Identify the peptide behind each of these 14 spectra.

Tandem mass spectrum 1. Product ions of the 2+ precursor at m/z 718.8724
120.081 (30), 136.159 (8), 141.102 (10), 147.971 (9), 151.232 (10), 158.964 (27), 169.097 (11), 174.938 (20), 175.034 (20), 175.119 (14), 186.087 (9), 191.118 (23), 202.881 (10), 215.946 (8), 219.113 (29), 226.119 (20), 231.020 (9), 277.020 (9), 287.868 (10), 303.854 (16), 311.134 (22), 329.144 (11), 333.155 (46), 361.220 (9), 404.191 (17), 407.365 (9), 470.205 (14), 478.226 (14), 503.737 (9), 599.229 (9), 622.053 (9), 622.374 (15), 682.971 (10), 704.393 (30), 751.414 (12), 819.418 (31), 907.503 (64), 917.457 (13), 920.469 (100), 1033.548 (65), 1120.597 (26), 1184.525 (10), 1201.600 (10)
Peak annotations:
m/z 920.469: y8
m/z 1033.548: y9
m/z 333.155: b3
m/z 819.418: y7
m/z 120.081: imm F
m/z 704.393: y6
m/z 219.113: b2
m/z 191.118: a2
m/z 404.191: b4
m/z 175.119: y1
m/z 478.226: y4
m/z 1201.600: y11-NH3
m/z 186.087: internal NA
Rank 1: AFNALTDLISESR, probability 99%
Precursor neutral mass: 1435.730 Da | Stretches of unproven order: A1-F2, S10-S12

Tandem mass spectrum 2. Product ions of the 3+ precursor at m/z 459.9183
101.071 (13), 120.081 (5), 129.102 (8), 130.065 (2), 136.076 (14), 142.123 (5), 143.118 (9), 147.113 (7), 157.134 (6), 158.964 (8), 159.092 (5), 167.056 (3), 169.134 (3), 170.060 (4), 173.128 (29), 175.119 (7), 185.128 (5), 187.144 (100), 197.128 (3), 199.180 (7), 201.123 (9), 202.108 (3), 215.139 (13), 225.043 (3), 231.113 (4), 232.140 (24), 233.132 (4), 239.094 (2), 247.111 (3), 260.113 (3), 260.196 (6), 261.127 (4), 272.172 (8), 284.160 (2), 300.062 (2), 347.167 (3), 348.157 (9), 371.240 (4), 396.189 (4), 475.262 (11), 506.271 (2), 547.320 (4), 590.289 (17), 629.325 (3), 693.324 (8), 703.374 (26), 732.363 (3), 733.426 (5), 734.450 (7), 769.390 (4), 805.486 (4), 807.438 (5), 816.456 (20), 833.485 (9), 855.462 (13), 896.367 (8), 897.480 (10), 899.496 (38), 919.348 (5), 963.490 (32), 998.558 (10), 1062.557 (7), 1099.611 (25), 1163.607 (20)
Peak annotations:
m/z 187.144: a2
m/z 899.496: y8-CH4SO
m/z 963.490: y8
m/z 173.128: internal TV-CO
m/z 703.374: y6
m/z 1099.611: y10-CH4SO
m/z 232.140: y2
m/z 816.456: y7
m/z 1163.607: y10
m/z 590.289: y5
m/z 215.139: b2
m/z 475.262: y4
m/z 998.558: y9-CH4SO
m/z 201.123: internal TV
m/z 348.157: internal TVM(ox)
m/z 175.119: y1
m/z 1062.557: y9
m/z 233.132: internal M(ox)L-CO
m/z 261.127: internal M(ox)L
m/z 347.167: y3
m/z 197.128: b2-H2O
m/z 247.111: internal VM(ox)
Rank 1: TITVM(ox)LLDKDGR, probability 99%
Precursor neutral mass: 1376.733 Da | Stretches of unproven order: T1-I2

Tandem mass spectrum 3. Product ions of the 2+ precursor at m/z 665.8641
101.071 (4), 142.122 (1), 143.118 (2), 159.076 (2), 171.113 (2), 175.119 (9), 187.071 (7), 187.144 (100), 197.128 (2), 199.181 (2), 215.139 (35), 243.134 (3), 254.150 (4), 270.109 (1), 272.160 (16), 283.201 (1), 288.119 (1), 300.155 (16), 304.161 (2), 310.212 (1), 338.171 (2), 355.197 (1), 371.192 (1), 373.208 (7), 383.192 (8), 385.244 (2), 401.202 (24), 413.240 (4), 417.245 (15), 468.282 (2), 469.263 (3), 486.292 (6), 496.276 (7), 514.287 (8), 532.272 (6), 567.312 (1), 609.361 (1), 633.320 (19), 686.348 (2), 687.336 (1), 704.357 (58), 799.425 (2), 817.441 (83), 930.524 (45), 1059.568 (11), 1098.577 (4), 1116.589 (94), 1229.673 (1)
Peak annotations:
m/z 187.144: a2
m/z 1116.589: y10
m/z 817.441: y7
m/z 704.357: y6
m/z 930.524: y8
m/z 215.139: b2
m/z 401.202: b4
m/z 633.320: y5
m/z 272.160: b3
m/z 300.155: internal LGE
m/z 417.245: y3
m/z 1059.568: y9
m/z 175.119: y1
m/z 383.192: b4-H2O
m/z 514.287: b5
m/z 187.071: internal GE
m/z 373.208: a4
m/z 496.276: b5-H2O
m/z 532.272: y4
m/z 486.292: a5
m/z 413.240: internal LGEI
m/z 254.150: b3-H2O
m/z 1098.577: y10-H2O
m/z 243.134: internal EI
m/z 799.425: y7-H2O
m/z 304.161: y2
m/z 686.348: y6-H2O
m/z 197.128: b2-H2O
m/z 143.118: internal LG-CO
m/z 171.113: internal LG
m/z 159.076: internal GE-CO
m/z 687.336: y6-NH3
m/z 270.109: internal ATD-H2O
m/z 288.119: internal ATD
m/z 609.361: b6-H2O
m/z 1229.673: y11
Rank 1: TLGEIIATDLER, probability 99%
Precursor neutral mass: 1329.714 Da | Stretches of unproven order: none

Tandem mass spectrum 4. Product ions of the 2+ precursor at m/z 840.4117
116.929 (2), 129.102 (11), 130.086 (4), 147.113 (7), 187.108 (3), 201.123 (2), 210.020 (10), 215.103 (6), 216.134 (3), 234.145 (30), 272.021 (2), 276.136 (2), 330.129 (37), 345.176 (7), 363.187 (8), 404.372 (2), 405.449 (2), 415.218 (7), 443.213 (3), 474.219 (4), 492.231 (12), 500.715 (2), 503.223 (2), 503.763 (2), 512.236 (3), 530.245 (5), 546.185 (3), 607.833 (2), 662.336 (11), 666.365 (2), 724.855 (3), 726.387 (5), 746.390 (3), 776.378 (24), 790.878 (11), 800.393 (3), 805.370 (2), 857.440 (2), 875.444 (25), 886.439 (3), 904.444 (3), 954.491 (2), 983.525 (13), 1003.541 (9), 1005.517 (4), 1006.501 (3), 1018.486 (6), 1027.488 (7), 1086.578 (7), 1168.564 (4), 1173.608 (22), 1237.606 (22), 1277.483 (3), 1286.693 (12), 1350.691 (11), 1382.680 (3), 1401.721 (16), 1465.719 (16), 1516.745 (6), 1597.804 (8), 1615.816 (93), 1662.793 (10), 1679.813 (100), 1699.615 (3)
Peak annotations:
m/z 1679.813: p
m/z 330.129: b3
m/z 234.145: y2
m/z 875.444: y8
m/z 776.378: y7
m/z 1237.606: y11
m/z 1173.608: y11-CH4SO
m/z 1401.721: y13-CH4SO
m/z 1465.719: y13
m/z 492.231: y4
m/z 1286.693: y12-CH4SO
m/z 129.102: y1-H2O
m/z 1350.691: y12
m/z 790.878: y14^2
m/z 662.336: y6
m/z 1003.541: y9
m/z 363.187: y3
m/z 415.218: a4
m/z 345.176: y3-H2O
m/z 147.113: y1
m/z 1086.578: y10-CH4SO
m/z 215.103: b2
m/z 1516.745: y14-CH4SO
m/z 1018.486: b9
m/z 530.245: b5
m/z 130.086: y1-NH3
m/z 474.219: y4-H2O
m/z 886.439: b8-H2O
m/z 187.108: a2
m/z 904.444: b8
m/z 512.236: b5-H2O
m/z 443.213: b4
m/z 724.855: y13-NH3^2
m/z 1382.680: b13-CH4SO
m/z 216.134: y2-H2O
m/z 857.440: y8-H2O
m/z 805.370: b7
m/z 201.123: internal LS
m/z 276.136: internal M(ox)K
m/z 954.491: b9-CH4SO
Rank 1: VDDLSM(ox)KVNGLEESK, probability 99%
Precursor neutral mass: 1678.809 Da | Stretches of unproven order: G10-L11

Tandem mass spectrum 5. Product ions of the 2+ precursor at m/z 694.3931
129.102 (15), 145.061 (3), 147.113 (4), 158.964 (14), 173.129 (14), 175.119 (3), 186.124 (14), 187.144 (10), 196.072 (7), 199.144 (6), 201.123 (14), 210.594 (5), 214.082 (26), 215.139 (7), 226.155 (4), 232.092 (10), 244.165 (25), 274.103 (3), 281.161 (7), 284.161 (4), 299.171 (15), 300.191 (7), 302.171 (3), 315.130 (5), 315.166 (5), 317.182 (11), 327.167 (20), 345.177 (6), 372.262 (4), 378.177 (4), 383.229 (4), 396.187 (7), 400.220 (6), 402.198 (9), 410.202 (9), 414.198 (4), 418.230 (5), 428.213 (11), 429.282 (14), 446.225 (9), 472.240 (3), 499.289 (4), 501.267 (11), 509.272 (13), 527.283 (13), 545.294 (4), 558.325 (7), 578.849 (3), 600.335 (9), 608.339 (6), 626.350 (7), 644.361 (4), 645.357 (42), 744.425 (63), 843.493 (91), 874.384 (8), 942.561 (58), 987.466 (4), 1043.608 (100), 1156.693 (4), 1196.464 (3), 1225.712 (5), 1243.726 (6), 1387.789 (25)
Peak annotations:
m/z 1043.608: y10
m/z 843.493: y8
m/z 744.425: y7
m/z 942.561: y9
m/z 645.357: y6
m/z 214.082: b3-H2O
m/z 244.165: y2
m/z 327.167: b4-H2O
m/z 129.102: y1-H2O
m/z 173.129: internal SI-CO
m/z 186.124: internal GK
m/z 201.123: internal SI
m/z 429.282: y4
m/z 527.283: b6-H2O
m/z 428.213: b5-H2O
m/z 317.182: a4
m/z 232.092: b3
m/z 187.144: internal IT-CO
m/z 402.198: internal SEGK
m/z 446.225: b5
m/z 300.191: internal TVV
m/z 626.350: b7-H2O
m/z 215.139: internal IT
m/z 558.325: y5
m/z 199.144: internal VV
m/z 1243.726: y12
m/z 345.177: b4
m/z 315.166: internal EGK
m/z 1225.712: y12-H2O
m/z 418.230: a5
m/z 644.361: b7
m/z 284.161: internal SIT-H2O
m/z 372.262: y3
m/z 1156.693: y11
m/z 545.294: b6
m/z 226.155: y2-H2O
m/z 147.113: y1
m/z 302.171: internal SIT
m/z 578.849: y11^2
m/z 274.103: internal SEG
m/z 145.061: b2
Rank 1: GSSITVVVSEGKPK, probability 99%
Precursor neutral mass: 1386.772 Da | Stretches of unproven order: G1-S2

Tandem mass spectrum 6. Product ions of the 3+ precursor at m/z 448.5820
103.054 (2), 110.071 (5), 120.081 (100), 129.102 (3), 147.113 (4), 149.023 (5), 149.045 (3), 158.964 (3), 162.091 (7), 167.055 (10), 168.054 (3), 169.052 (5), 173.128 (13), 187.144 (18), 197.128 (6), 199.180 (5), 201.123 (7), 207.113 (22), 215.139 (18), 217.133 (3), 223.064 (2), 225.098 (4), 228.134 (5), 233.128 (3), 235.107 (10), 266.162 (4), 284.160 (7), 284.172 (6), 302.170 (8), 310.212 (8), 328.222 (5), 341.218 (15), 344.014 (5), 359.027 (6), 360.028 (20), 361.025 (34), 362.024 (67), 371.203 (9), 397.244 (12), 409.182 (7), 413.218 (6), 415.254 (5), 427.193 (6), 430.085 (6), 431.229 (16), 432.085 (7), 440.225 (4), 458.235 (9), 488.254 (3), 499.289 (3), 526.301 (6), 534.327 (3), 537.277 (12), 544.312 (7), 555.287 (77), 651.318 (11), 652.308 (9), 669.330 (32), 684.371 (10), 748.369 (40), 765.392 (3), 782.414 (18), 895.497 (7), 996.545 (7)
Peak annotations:
m/z 120.081: imm F
m/z 555.287: y5
m/z 669.330: y6
m/z 207.113: a2
m/z 187.144: internal LT-CO
m/z 782.414: y7
m/z 215.139: internal LT
m/z 431.229: b4-H2O
m/z 341.218: internal LIN
m/z 173.128: internal SL-CO
m/z 537.277: y5-H2O
m/z 651.318: y6-H2O
m/z 235.107: b2
m/z 652.308: y6-NH3
m/z 458.235: y4
m/z 371.203: y3
m/z 302.170: internal SLT
m/z 310.212: internal LTL-H2O
m/z 201.123: internal SL
m/z 284.160: internal SLT-H2O
m/z 996.545: y9
m/z 895.497: y8
m/z 544.312: b5-H2O
m/z 409.182: internal PSSH
m/z 284.172: y2
m/z 197.128: internal LT-H2O
m/z 110.071: imm H
m/z 228.134: internal IN
m/z 415.254: internal SLTL
m/z 328.222: internal LTL
m/z 225.098: internal SH
m/z 147.113: y1
m/z 266.162: y2-H2O
m/z 440.225: y4-H2O
m/z 765.392: y7-NH3
m/z 129.102: y1-H2O
Rank 1: FSLTLINPSSHK, probability 99%
Precursor neutral mass: 1342.724 Da | Stretches of unproven order: F1-S2

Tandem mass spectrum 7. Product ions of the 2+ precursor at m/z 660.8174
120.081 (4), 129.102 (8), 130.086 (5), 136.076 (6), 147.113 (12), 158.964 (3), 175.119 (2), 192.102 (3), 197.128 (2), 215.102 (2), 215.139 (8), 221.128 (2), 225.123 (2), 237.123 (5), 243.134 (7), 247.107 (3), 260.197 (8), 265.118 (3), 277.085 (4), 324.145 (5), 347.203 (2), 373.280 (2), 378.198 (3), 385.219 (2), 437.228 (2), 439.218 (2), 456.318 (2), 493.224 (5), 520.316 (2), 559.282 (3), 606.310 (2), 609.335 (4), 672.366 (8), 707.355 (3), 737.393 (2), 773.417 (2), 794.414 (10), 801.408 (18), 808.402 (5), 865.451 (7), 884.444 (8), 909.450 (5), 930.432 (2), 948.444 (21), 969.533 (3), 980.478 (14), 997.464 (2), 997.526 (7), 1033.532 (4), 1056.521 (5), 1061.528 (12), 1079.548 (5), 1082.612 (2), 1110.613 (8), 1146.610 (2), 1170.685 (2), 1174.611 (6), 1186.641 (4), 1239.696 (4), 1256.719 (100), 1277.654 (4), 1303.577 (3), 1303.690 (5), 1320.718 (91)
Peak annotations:
m/z 147.113: y1
m/z 129.102: y1-H2O
m/z 136.076: imm Y
m/z 1056.521: y10
m/z 909.450: y9
m/z 130.086: y1-NH3
m/z 237.123: a2
m/z 493.224: y5
m/z 808.402: y8
m/z 120.081: imm F
m/z 265.118: b2
m/z 707.355: y7
m/z 247.107: b2-H2O
m/z 378.198: y4
m/z 606.310: y6
Rank 1: YTFTTTLDGSSK, probability 90%
Precursor neutral mass: 1319.620 Da | Stretches of unproven order: Y1-T2, G9-S11

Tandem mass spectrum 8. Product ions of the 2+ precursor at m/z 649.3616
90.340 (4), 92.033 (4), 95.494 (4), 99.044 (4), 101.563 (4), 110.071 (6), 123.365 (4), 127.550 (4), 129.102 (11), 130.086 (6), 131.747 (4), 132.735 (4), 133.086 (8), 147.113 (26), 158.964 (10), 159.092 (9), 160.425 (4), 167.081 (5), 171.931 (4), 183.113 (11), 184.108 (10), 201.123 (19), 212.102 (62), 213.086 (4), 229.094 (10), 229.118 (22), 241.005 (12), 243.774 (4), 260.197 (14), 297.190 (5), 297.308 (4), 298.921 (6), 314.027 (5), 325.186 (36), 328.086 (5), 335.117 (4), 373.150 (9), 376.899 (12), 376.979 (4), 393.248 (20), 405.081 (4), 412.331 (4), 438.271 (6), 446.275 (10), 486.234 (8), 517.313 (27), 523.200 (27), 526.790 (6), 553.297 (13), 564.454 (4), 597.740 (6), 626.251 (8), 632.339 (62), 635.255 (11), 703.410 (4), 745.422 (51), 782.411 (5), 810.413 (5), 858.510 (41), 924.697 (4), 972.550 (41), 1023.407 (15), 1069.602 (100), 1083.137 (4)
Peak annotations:
m/z 1069.602: y9
m/z 632.339: y5
m/z 212.102: internal PN
m/z 745.422: y6
m/z 972.550: y8
m/z 858.510: y7
m/z 325.186: internal PNL
m/z 517.313: y4
m/z 147.113: y1
m/z 229.118: b2
m/z 201.123: a2
m/z 260.197: y2
m/z 553.297: b5
m/z 129.102: y1-H2O
m/z 184.108: internal PN-CO
m/z 446.275: y3
m/z 159.092: imm W
m/z 373.150: internal DAW
m/z 486.234: internal IDAW
m/z 526.790: y9-NH3^2
m/z 130.086: y1-NH3
m/z 438.271: internal PNLI
m/z 213.086: internal DP
Rank 1: LDPNLIDAWIK, probability 99%
Precursor neutral mass: 1296.709 Da | Stretches of unproven order: L1-D2

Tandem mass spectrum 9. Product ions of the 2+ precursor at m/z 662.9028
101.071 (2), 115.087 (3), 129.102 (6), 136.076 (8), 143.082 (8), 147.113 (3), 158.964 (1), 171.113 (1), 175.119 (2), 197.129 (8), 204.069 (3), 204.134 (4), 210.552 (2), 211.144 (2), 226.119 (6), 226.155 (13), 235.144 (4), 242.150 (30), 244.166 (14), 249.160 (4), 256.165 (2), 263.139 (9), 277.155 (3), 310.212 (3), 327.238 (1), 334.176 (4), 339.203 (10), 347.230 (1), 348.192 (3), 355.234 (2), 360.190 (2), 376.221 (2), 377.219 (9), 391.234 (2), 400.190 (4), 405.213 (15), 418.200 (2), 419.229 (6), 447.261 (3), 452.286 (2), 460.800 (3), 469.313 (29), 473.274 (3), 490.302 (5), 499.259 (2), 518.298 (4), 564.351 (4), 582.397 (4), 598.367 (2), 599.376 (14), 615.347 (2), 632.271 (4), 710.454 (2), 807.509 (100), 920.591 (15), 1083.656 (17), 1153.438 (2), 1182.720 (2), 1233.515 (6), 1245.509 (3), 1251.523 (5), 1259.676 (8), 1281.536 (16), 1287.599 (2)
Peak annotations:
m/z 807.509: y7
m/z 242.150: b3
m/z 469.313: y4
m/z 1083.656: y9
m/z 920.591: y8
m/z 405.213: b4
m/z 244.166: y2
m/z 226.155: y2-H2O
m/z 339.203: internal LPQ
m/z 377.219: a4
m/z 263.139: internal VY
m/z 136.076: imm Y
m/z 143.082: b2
m/z 226.119: internal PQ
m/z 129.102: y1-H2O
m/z 490.302: a5
m/z 235.144: internal VY-CO
m/z 249.160: internal YL-CO
m/z 582.397: y5
m/z 564.351: internal PQIPK
m/z 334.176: internal AVY
m/z 518.298: b5
m/z 147.113: y1
m/z 115.087: a2
m/z 473.274: internal VYLP
m/z 447.261: internal AVYL
m/z 277.155: internal YL
m/z 460.800: y8^2
m/z 101.071: imm Q
m/z 211.144: internal LP
m/z 355.234: y3-NH3
m/z 1182.720: y10
m/z 452.286: y4-NH3
m/z 710.454: y6
m/z 615.347: b6
m/z 376.221: internal VYL
m/z 171.113: internal AV
Rank 1: AAVYLPQIPKPK, probability 99%
Precursor neutral mass: 1323.791 Da | Stretches of unproven order: P9-K10

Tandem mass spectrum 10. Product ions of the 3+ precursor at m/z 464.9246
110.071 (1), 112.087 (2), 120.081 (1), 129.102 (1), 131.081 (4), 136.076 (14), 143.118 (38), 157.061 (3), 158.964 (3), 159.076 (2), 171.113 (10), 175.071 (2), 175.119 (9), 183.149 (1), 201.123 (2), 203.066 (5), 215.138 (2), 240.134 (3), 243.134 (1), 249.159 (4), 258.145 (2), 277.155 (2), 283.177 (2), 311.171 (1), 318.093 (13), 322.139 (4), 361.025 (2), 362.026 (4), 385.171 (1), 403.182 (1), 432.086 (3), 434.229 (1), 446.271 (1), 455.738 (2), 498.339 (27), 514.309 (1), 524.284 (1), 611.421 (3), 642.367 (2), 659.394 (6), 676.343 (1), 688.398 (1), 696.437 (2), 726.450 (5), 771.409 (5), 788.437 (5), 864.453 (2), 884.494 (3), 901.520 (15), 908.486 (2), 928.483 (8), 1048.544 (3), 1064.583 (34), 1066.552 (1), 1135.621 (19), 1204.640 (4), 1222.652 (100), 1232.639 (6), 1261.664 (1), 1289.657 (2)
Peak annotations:
m/z 1222.652: y10
m/z 143.118: a2
m/z 1064.583: y8
m/z 1135.621: y9
m/z 901.520: y7
m/z 136.076: imm Y
m/z 171.113: b2
m/z 175.119: y1
m/z 659.394: y5
m/z 771.409: y6-NH3
m/z 788.437: y6
m/z 131.081: internal SA-CO
m/z 1204.640: y10-H2O
m/z 322.139: internal SAY
m/z 249.159: internal YL-CO
m/z 884.494: y7-NH3
m/z 240.134: b3-H2O
m/z 201.123: internal LS
m/z 215.138: internal LE-CO
m/z 159.076: internal SA
m/z 277.155: internal YL
m/z 642.367: y5-NH3
m/z 258.145: b3
m/z 112.087: imm R-NH3
m/z 514.309: y4-NH3
m/z 311.171: b4-H2O
m/z 243.134: internal LE
m/z 524.284: y8-NH3^2
Rank 1: GLSAYLEQSIRR, probability 99%
Precursor neutral mass: 1391.752 Da | Stretches of unproven order: G1-L2, Q8-R11

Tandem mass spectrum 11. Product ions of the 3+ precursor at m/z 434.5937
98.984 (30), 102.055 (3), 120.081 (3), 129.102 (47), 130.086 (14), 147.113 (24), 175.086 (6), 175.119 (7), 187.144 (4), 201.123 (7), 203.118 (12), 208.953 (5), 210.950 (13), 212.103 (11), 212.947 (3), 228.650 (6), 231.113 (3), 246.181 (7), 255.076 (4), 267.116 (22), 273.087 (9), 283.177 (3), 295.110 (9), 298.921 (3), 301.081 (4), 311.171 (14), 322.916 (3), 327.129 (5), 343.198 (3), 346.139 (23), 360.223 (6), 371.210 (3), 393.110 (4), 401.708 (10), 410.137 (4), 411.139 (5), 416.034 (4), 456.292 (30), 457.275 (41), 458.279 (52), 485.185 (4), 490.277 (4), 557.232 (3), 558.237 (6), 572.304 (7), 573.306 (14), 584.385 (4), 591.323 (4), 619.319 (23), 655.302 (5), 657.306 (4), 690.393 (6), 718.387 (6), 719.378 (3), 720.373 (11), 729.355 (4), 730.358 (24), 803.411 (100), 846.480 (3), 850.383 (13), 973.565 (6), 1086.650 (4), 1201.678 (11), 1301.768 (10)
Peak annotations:
m/z 456.292: y4
m/z 619.319: b5
m/z 1301.768: p
m/z 175.119: y1
m/z 690.393: a6
m/z 228.650: y4^2
m/z 718.387: b6
m/z 490.277: b4
m/z 584.385: y5
m/z 591.323: a5
m/z 846.480: b7
m/z 102.055: imm E
Rank 1: RIGYEVKPIAR, probability 90%
Precursor neutral mass: 1300.759 Da | Stretches of unproven order: R1-Y4, P8-A10

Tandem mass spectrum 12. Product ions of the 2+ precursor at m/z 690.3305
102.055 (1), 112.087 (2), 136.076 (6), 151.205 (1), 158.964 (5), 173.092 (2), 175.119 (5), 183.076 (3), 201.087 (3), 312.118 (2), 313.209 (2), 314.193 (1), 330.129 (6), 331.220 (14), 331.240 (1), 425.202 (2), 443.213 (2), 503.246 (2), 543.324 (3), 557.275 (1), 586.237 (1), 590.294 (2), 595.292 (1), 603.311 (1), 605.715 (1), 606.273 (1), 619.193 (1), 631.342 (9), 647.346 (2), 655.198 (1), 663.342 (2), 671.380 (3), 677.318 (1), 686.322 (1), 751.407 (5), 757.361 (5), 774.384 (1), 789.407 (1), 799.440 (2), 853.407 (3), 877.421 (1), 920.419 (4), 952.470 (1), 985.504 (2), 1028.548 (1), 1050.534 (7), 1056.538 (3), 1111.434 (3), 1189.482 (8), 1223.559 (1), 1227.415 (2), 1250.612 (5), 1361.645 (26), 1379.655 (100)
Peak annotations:
m/z 1379.655: p
m/z 331.220: y2
m/z 1050.534: y8
m/z 136.076: imm Y
m/z 330.129: b3
m/z 175.119: y1
m/z 1250.612: y10
m/z 757.361: y6-NH3
m/z 920.419: y7-NH3
m/z 201.087: b2
m/z 183.076: b2-H2O
m/z 313.209: y2-H2O
m/z 312.118: b3-H2O
m/z 443.213: b4
m/z 112.087: imm R-NH3
m/z 425.202: b4-H2O
m/z 590.294: y9^2
m/z 173.092: a2
m/z 774.384: y6
m/z 686.322: y5-NH3
m/z 102.055: a1
m/z 314.193: y2-NH3
m/z 557.275: y4-NH3
m/z 606.273: b5
m/z 677.318: b6
Rank 1: EAELYAEQDRR, probability 99%
Precursor neutral mass: 1378.646 Da | Stretches of unproven order: E7-D9

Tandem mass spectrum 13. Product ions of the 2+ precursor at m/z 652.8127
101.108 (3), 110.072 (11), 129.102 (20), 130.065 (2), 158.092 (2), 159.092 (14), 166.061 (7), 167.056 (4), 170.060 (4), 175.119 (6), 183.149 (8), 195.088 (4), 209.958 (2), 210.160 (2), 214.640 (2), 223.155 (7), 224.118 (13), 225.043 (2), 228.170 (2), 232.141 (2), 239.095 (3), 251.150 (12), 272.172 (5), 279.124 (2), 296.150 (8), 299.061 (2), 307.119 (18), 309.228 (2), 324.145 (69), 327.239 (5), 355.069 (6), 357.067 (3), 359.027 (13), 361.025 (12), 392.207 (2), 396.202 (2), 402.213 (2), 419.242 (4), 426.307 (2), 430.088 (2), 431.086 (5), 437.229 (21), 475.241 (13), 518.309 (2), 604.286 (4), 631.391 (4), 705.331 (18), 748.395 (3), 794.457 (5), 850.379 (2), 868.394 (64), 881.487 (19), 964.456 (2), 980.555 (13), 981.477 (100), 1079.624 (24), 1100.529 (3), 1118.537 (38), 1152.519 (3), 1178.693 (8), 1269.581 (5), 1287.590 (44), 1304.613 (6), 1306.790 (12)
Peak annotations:
m/z 981.477: y8
m/z 324.145: b2
m/z 868.394: y7
m/z 1118.537: y9
m/z 437.229: b3
m/z 705.331: y6
m/z 159.092: imm W
m/z 475.241: y4
m/z 251.150: internal HL
m/z 110.072: imm H
m/z 296.150: a2
m/z 223.155: internal HL-CO
m/z 175.119: y1
m/z 1304.613: p
m/z 604.286: y5
m/z 1100.529: y9-H2O
m/z 232.141: y2
m/z 850.379: y7-H2O
m/z 964.456: y8-NH3
m/z 158.092: y1-NH3
Rank 1: WHLYTEGWGR, probability 99%
Precursor neutral mass: 1303.611 Da | Stretches of unproven order: G7-W8

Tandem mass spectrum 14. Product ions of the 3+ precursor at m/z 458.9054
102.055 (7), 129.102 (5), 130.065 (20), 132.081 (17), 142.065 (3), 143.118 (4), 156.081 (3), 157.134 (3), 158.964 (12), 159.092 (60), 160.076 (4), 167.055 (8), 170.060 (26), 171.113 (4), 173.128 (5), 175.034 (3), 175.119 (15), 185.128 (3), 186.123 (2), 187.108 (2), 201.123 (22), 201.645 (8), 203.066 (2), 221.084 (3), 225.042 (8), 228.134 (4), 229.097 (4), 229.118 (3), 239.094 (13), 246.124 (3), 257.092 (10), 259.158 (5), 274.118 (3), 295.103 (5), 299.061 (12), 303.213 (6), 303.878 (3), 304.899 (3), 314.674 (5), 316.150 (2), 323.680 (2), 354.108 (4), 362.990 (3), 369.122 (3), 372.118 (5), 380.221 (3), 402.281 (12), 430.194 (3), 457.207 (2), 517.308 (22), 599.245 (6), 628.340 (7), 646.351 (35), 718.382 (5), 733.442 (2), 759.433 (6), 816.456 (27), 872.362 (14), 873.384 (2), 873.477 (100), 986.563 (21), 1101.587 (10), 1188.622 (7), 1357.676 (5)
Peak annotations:
m/z 873.477: y8
m/z 159.092: imm W
m/z 646.351: y5
m/z 816.456: y7
m/z 517.308: y4
m/z 201.123: internal DI-CO
m/z 986.563: y9
m/z 175.119: y1
m/z 402.281: y3
m/z 1101.587: y10
m/z 201.645: y3^2
m/z 102.055: imm E
m/z 1188.622: y11
m/z 628.340: y5-H2O
m/z 303.213: y2
m/z 759.433: y6
m/z 314.674: y5-H2O^2
m/z 259.158: y4^2
m/z 228.134: internal IGG
m/z 171.113: internal IG
m/z 143.118: internal IG-CO
m/z 380.221: y6^2
m/z 229.118: internal DI
m/z 274.118: b2
m/z 246.124: a2
m/z 203.066: internal SD
m/z 323.680: y5^2
m/z 316.150: internal SDI
Rank 1: WSDIGGLEDVKR, probability 99%
Precursor neutral mass: 1373.694 Da | Stretches of unproven order: none

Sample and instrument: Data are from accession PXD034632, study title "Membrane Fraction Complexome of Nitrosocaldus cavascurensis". The specimen is from Candidatus Nitrosocaldus cavascurensis. Proteolysis was carried out with trypsin. Mass spectrometer: Q Exactive HF. Peaks come from MaxQuant's processed lists, in which most multiply charged fragments are given as 1+.